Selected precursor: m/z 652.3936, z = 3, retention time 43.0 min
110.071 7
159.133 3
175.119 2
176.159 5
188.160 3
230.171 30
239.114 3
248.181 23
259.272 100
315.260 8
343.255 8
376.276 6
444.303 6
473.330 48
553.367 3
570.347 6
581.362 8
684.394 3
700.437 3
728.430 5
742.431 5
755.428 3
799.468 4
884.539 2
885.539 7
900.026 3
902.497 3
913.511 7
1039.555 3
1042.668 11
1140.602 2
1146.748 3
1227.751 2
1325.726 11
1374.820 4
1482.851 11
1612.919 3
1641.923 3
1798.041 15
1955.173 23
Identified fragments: 376.276 y1 | 473.330 y2 | 1042.668 y5 | 1227.751 y7 | 1374.820 y8 | 1612.919 y10 | 343.255 b1 | 444.303 b2 | 581.362 b3 | 728.430 b4 | 799.468 b5 | 913.511 b6 | 1482.851 b9 | 570.347 y3-H2O | 315.260 a1 | 553.367 a3 | 700.437 a4 | 1955.173 precursor | 684.394 internal-NPK[+229.1629]D | 110.071 immonium H | 230.171 cleaved tag
Possible peptides: {"[+229.1629]-ITHFANPK[+229.1629]DPK[+229.1629]": "very high"}
Modifications: a TMT 6/10/11-plex tag on the N-terminus, a TMT 6/10/11-plex tag on K8 and a TMT 6/10/11-plex tag on K11
Calculated mass: 1954.1609 Da
Precursor mass error: -1.0 ppm
Explained intensity: 51%
Cleavages seen: 8 of 10
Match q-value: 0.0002
From protein: Oxygen-independent coproporphyrinogen-III oxidase-like protein HemZ (hemZ, Q796V8)
Protein positions: 463-473

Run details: The biological source of the sample is Bacillus subtilis PY79. Recorded for this sample: strain: PY79; material: mature spores; extract: high pH reversed-phase peptide fraction; fraction: 7. enzyme=trypsin. Measurements were performed with Orbitrap Fusion as the instrument.